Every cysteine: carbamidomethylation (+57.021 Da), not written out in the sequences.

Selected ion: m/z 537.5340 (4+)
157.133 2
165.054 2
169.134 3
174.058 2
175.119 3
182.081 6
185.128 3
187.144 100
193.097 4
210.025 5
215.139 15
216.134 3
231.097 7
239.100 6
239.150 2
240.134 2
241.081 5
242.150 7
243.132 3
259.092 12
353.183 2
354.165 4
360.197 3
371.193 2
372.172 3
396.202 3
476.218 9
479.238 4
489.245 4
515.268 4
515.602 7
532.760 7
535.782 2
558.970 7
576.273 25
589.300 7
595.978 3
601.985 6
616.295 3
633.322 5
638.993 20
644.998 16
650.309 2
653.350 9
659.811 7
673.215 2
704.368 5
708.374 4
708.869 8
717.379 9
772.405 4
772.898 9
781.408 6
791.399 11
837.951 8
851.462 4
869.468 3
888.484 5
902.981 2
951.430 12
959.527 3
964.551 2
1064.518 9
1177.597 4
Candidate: TIEELQQKILCSKSENAR
P(correct): 99%
PTMs: only the fixed ones | Calculated mass: 2146.1052 Da | Precursor error: +0.8 ppm | Explained intensity: 74% | Order not shown by the fragments: T1-I2, N16-A17
Marked peaks:
175.119 → y(1)
187.144 → a(2)
215.139 → b(2)
216.134 → int SK
231.097 → int EE-CO
241.081 → int EE-H2O
242.150 → int LQ
243.132 → int IE
259.092 → int EE
353.183 → int ELQ-H2O
360.197 → y(3)
371.193 → int ELQ
396.202 → y(7)++
476.218 → y(8)++
489.245 → y(4)
532.760 → y(9)++
558.970 → y(14)+++
576.273 → y(5)
589.300 → y(10)++
601.985 → y(15)+++
644.998 → y(16)+++
653.350 → y(11)++
704.368 → y(6)
708.374 → y(12)-H2O++
708.869 → y(12)-NH3++
717.379 → y(12)++
772.405 → y(13)-H2O++
772.898 → y(13)-NH3++
781.408 → y(13)++
791.399 → y(7)
837.951 → y(14)++
951.430 → y(8)
1064.518 → y(9)
1177.597 → y(10)

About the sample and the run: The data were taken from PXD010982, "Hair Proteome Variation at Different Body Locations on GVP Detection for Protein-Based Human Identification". Organism: Homo sapiens. The protease used was trypsin. Run on Q Exactive, fragmented with HCD.